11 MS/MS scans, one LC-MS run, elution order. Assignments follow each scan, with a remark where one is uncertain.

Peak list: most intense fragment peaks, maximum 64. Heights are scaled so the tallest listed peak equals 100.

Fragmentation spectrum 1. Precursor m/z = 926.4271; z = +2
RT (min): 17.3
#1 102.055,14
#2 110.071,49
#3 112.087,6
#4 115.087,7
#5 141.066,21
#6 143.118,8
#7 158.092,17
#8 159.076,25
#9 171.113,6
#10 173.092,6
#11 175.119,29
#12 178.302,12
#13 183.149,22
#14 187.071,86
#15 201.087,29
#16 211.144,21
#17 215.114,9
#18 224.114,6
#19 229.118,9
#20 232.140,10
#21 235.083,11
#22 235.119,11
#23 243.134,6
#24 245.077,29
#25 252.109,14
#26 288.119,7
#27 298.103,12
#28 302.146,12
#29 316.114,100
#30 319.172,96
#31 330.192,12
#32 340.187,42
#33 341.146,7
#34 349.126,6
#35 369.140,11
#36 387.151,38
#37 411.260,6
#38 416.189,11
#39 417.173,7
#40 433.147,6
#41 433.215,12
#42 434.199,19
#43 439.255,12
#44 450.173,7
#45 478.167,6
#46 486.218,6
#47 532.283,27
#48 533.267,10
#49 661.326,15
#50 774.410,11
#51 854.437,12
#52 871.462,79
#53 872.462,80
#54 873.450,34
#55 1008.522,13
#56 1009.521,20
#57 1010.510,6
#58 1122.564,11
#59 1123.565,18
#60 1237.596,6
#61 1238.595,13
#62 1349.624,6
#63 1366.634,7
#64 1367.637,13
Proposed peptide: ADEAVEN[Deamidated]NHPLEVNSGR - 60% / ADEAVENN[Deamidated]HPLEVNSGR - 40%
Same sequence; the site is what is uncertain.
Fragment matches (top candidate): immonium E = 102.055, immonium H = 110.071, immonium R-NH3 = 112.087, int(AV-CO) = 143.118, y1-NH3 = 158.092, a2 = 159.076, int(AV) = 171.113, int(EA-CO) = 173.092, y1 = 175.119, int(PL-CO) = 183.149, b2 = 187.071, int(EA) = 201.087, int(PL) = 211.144, y2-NH3 = 215.114, int(NH-CO) = 224.114, int(VE) = 229.118, y2 = 232.140, int(HP) = 235.119, int(LE) = 243.134, int(DE) = 245.077, int(NH) = 252.109, a3 = 288.119, b3-H2O = 298.103, y3-NH3 = 302.146, b3 = 316.114, y3 = 319.172, int(PLE) = 340.187, b4-H2O = 369.140, b4 = 387.151, y4-NH3 = 416.189, y4 = 433.215, int(PLEV) = 439.255, b5 = 486.218, y5 = 532.283, y6 = 661.326, y7 = 774.410, y8-NH3 = 854.437, y8 = 871.462, y8 M+1 = 872.462, y9 = 1008.522, y10 = 1122.564, y11 = 1237.596, y12 = 1366.634

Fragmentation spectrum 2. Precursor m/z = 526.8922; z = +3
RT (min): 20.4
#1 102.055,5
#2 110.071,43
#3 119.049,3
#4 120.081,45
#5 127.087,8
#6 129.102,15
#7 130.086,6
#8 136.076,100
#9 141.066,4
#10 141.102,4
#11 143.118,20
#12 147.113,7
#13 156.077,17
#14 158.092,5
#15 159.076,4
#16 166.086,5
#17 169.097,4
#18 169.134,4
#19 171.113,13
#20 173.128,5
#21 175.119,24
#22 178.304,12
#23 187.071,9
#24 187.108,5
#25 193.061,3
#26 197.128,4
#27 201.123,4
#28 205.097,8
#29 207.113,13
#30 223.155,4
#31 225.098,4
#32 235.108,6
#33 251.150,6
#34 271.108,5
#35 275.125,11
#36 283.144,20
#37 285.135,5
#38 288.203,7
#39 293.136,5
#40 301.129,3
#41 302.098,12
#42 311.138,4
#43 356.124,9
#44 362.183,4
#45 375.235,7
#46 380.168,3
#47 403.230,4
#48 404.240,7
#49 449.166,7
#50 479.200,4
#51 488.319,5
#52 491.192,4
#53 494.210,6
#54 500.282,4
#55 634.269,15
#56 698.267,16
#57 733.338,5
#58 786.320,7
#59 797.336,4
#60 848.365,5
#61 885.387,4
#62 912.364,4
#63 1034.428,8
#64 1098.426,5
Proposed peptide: VAYFGEDVGM[Oxidation]NSHH - 98%
Fragment matches: immonium E = 102.055, immonium H = 110.071, immonium F = 120.081, immonium Y = 136.076, a2 = 143.118, y1 = 156.077, int(GE-CO) = 159.076, b2 = 171.113, int(GE) = 187.071, int(FG) = 205.097, int(AY-CO) = 207.113, int(SH) = 225.098, int(AY) = 235.108, y2-H2O = 275.125, int(YF-CO) = 283.144, y2 = 293.136, int(GED) = 302.098, int(YF) = 311.138, y3 = 380.168, int(FGED) = 449.166, y4 = 494.210, y6-CH4SO = 634.269, y6 = 698.267, y7-CH4SO = 733.338, y7 = 797.336, y8-CH4SO = 848.365, y8 = 912.364, y10-CH4SO = 1034.428, y10 = 1098.426

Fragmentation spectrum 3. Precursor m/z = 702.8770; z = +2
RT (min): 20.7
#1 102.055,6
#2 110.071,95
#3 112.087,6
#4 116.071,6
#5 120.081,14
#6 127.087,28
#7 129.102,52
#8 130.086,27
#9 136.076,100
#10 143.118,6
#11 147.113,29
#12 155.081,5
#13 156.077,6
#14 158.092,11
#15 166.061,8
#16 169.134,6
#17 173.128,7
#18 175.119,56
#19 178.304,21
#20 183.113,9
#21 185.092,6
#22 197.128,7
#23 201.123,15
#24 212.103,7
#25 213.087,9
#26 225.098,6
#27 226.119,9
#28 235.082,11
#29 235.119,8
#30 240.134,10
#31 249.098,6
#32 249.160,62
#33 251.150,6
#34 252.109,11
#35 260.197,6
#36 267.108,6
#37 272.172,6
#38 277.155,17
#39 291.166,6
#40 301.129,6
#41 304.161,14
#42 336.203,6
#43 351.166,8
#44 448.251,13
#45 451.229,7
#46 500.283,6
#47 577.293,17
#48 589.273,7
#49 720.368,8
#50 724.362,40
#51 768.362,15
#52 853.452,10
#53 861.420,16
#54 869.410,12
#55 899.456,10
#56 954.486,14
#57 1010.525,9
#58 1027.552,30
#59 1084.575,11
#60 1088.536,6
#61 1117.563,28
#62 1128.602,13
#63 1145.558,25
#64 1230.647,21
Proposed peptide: YLTPVRDENGIK - 80%
Fragment matches: immonium E = 102.055, immonium R-NH3 = 112.087, y1-H2O = 129.102, y1-NH3 = 130.086, immonium Y = 136.076, y1 = 147.113, a2 = 249.160, y2 = 260.197, b2 = 277.155, y9-NH3 = 1010.525, y9 = 1027.552, b9 = 1088.536, a10 = 1117.563, y10 = 1128.602, b10 = 1145.558

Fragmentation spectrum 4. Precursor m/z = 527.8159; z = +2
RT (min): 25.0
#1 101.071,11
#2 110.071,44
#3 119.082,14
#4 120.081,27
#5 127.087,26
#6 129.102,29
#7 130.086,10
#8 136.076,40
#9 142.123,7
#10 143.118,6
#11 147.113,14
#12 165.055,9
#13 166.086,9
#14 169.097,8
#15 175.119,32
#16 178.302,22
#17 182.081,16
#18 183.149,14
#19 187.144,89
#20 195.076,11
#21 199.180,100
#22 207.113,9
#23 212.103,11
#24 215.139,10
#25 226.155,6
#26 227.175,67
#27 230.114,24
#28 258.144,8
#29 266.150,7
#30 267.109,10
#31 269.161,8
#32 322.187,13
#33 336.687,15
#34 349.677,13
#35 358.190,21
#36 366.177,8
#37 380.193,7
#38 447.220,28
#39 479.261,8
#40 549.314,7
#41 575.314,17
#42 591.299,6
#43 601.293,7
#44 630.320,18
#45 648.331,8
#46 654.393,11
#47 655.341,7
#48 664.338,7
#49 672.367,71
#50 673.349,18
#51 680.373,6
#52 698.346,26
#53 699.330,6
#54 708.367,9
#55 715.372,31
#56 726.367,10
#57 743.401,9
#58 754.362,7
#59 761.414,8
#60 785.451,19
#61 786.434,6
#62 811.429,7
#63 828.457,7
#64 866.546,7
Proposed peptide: LLLPK[Carbamyl]GNEK - 80%
Fragment matches: y1-H2O = 129.102, y1-NH3 = 130.086, y1 = 147.113, a2 = 199.180, b2 = 227.175, y2-H2O = 258.144, y6-NH3^2+ = 349.677, y6^2+ = 358.190, y4 = 447.220, y5-NH3 = 601.293, y6-NH3 = 698.346, y6 = 715.372, y7-NH3 = 811.429, y7 = 828.457

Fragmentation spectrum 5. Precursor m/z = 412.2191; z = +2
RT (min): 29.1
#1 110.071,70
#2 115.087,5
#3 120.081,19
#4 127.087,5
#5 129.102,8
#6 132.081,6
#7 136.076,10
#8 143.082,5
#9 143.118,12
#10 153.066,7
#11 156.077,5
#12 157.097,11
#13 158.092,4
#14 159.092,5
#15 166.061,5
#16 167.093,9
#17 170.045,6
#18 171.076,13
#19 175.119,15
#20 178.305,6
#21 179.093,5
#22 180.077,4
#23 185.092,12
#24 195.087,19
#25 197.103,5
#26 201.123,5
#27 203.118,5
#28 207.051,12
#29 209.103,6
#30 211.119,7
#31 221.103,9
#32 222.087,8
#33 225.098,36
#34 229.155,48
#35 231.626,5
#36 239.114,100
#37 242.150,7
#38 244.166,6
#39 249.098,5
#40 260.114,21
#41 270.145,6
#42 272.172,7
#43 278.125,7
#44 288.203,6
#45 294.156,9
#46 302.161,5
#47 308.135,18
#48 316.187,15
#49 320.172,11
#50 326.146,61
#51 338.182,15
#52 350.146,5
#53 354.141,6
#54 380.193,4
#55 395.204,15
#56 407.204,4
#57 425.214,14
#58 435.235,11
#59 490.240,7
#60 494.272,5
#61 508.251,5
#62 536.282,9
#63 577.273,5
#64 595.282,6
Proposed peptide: no reliable match

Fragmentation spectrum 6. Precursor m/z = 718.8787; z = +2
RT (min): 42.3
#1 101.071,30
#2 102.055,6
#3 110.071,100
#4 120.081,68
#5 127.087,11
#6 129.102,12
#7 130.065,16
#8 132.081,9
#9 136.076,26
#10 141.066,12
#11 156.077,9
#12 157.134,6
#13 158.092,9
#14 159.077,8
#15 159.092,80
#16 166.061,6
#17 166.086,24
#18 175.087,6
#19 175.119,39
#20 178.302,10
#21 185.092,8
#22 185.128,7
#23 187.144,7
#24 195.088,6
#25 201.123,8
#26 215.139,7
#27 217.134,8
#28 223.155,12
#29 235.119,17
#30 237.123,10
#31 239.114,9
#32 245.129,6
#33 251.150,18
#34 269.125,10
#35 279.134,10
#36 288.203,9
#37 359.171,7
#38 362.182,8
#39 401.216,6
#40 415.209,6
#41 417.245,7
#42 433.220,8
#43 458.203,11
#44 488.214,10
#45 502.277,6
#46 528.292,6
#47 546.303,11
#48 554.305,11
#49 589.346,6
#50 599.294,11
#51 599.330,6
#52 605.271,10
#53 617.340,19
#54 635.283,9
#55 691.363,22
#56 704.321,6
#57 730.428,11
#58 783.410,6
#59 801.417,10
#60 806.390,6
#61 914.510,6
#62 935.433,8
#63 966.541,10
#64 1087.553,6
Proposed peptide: TGAFIVIDAMLER isolated at M+1 - 20% / IAAMYGTLRGPMR - 5%
Another sequence also explains some of the peaks.
Fragment matches (top candidate): immonium E = 102.055, immonium F = 120.081, b2-H2O = 141.066, y1-NH3 = 158.092, b2 = 159.077, y1 = 175.119, b4-H2O = 359.171, y7-H2O^2+ = 415.209, y3 = 417.245, b6 = 589.346

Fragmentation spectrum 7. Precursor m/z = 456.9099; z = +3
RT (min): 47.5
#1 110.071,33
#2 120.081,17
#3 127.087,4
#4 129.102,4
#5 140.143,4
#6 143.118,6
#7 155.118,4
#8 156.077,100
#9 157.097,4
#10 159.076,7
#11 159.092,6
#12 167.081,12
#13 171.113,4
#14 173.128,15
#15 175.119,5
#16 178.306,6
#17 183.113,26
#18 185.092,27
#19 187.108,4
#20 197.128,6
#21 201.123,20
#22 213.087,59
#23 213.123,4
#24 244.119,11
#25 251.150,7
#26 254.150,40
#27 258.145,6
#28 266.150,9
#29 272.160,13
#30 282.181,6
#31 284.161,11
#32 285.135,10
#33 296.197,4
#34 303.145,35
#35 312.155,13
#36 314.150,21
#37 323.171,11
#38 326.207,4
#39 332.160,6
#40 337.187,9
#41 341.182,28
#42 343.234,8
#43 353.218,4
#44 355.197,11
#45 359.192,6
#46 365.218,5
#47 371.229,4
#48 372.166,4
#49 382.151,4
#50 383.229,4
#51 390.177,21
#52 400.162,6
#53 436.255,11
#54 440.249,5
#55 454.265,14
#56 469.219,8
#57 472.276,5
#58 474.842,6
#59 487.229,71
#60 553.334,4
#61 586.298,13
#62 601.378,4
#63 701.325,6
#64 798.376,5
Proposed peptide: LSAVTVPDVPSFH - 99%
Fragment matches: immonium H = 110.071, immonium F = 120.081, int(AV-CO) = 143.118, y1 = 156.077, int(PS-CO) = 157.097, int(SA) = 159.076, int(PS-H2O) = 167.081, int(AV) = 171.113, a2 = 173.128, b2-H2O = 183.113, int(PS) = 185.092, int(VP) = 197.128, b2 = 201.123, int(PD) = 213.087, y4^2+ = 244.119, b3-H2O = 254.150, int(SAV) = 258.145, int(VPS-H2O) = 266.150, b3 = 272.160, int(VPS) = 284.161, y2-H2O = 285.135, y2 = 303.145, int(VPD) = 312.155, int(PSF-H2O) = 314.150, int(PSF) = 332.160, a4 = 343.234, b4-H2O = 353.218, int(SAVT) = 359.192, b4 = 371.229, y3-H2O = 372.166, y3 = 390.177, b5-H2O = 454.265, y4-H2O = 469.219, b5 = 472.276, y4 = 487.229, b6-H2O = 553.334, y5 = 586.298, y6 = 701.325, y7 = 798.376

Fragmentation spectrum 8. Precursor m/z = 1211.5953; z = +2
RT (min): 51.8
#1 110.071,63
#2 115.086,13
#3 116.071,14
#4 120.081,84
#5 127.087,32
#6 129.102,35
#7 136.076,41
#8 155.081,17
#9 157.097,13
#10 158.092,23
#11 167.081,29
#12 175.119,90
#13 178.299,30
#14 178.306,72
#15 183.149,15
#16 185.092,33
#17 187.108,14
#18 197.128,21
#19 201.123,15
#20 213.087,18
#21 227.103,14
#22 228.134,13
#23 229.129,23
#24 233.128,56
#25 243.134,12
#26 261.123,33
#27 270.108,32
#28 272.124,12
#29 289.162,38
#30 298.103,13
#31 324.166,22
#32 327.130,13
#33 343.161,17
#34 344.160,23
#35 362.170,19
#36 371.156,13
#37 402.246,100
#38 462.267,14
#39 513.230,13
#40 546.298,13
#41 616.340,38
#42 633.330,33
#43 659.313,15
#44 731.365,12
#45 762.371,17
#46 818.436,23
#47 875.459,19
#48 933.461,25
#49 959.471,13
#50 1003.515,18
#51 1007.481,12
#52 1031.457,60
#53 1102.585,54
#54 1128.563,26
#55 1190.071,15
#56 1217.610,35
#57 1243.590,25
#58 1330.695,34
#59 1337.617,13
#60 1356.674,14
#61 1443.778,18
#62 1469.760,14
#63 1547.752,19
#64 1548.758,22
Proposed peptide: ITFPSVNDPISTTDDQVESTVR isolated at M+1 - 90%
Fragment matches: immonium F = 120.081, y1-NH3 = 158.092, y1 = 175.119, b2-H2O = 197.128, int(NDP) = 327.130, int(DQV) = 343.161, y4 = 462.267, int(PSVND) = 513.230, y7 = 818.436, y8 = 933.461, y9-NH3 = 1031.457, y12 = 1337.617, b13-NH3 = 1356.674, y14 = 1547.752, y14 M+1 = 1548.758

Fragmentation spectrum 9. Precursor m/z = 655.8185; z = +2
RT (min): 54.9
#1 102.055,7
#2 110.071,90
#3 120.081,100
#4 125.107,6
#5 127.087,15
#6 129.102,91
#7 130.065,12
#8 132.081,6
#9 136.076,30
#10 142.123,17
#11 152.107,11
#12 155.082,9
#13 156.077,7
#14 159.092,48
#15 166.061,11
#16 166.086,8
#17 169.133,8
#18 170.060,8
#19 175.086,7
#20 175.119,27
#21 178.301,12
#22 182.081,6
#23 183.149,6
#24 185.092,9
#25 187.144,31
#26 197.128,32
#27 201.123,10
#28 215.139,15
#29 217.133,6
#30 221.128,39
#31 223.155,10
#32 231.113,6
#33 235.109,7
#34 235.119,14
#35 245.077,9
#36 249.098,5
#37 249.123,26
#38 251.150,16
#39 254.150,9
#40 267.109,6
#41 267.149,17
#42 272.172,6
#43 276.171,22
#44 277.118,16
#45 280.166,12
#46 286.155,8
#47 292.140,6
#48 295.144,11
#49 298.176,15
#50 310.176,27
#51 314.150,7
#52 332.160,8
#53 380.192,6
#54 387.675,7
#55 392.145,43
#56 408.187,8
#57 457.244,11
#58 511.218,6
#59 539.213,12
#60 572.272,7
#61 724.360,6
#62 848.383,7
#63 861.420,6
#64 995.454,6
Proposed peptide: LTTFFEDFKY - 95%
Fragment matches: immonium E = 102.055, immonium F = 120.081, immonium Y = 136.076, y1 = 182.081, a2 = 187.144, b2-H2O = 197.128, b2 = 215.139, b3-H2O = 298.176, y2 = 310.176, int(FED) = 392.145, y3 = 457.244, int(FFED) = 539.213, y4 = 572.272, y6 = 848.383, y7 = 995.454

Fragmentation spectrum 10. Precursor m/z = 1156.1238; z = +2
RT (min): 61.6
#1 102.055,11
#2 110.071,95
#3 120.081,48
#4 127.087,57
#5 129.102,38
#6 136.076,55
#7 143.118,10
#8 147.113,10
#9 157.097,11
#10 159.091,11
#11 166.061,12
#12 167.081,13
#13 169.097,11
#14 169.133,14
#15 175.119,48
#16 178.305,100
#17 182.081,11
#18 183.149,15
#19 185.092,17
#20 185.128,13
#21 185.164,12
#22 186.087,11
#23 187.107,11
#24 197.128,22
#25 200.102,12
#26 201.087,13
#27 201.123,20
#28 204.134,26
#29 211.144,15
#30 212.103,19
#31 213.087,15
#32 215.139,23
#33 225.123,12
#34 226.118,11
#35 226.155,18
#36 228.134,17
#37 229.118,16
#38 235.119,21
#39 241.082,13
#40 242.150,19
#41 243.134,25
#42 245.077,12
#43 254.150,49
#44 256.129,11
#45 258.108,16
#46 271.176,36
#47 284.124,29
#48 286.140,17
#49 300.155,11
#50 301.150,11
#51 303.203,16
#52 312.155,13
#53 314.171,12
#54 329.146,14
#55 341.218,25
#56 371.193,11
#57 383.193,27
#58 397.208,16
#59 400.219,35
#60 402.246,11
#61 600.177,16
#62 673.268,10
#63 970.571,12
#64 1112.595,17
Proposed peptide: [Carbamyl]-VKEILQEEDDLAEIVQLVGK - 15% / VK[Carbamyl]EILQEEDDLAEIVQLVGK - 10%
Same sequence; the site is what is uncertain.
Fragment matches (top candidate): immonium E = 102.055, y1-H2O = 129.102, y1 = 147.113, y2-NH3 = 187.107, y2 = 204.134, b2-NH3 = 254.150, b2 = 271.176, y3 = 303.203, b3-NH3 = 383.193, b3 = 400.219

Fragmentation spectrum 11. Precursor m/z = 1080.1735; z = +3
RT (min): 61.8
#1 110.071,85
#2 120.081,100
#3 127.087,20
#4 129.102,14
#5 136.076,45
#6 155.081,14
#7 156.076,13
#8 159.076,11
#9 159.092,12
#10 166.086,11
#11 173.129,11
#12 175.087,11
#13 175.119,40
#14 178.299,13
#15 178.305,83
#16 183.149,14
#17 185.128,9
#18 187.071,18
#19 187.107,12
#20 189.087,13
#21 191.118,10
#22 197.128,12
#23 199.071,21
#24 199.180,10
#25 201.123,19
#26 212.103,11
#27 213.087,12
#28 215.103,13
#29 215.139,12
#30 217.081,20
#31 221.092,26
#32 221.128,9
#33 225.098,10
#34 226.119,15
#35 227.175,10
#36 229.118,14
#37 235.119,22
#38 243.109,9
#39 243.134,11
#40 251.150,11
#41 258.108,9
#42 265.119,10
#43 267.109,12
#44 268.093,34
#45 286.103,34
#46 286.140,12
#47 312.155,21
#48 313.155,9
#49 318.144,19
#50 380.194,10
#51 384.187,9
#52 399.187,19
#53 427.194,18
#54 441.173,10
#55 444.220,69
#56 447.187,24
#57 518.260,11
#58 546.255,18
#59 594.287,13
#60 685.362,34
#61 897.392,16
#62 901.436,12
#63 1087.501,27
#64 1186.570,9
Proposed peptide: DTSLFPGYEVAGTVDALGEEVGETDLQPGDR isolated at M+1 - 60%
Fragment matches: immonium F = 120.081, immonium Y = 136.076, y1 = 175.119, a2 = 189.087, b2-H2O = 199.071, b2 = 217.081, b3-H2O = 286.103, int(VDA) = 286.140, int(PGY) = 318.144, b4-H2O = 399.187, y4-NH3 = 427.194, y4 = 444.220, int(PGYE) = 447.187, b5-H2O = 546.255, y6 = 685.362, y8 = 901.436, y10 = 1087.501, y11 = 1186.570

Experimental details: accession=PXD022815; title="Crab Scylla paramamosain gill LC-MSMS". Taxon: Scylla paramamosain. The protein sample was treated with trypsin for digestion. The instrument was Orbitrap Fusion Lumos, and the fragmentation method was HCD.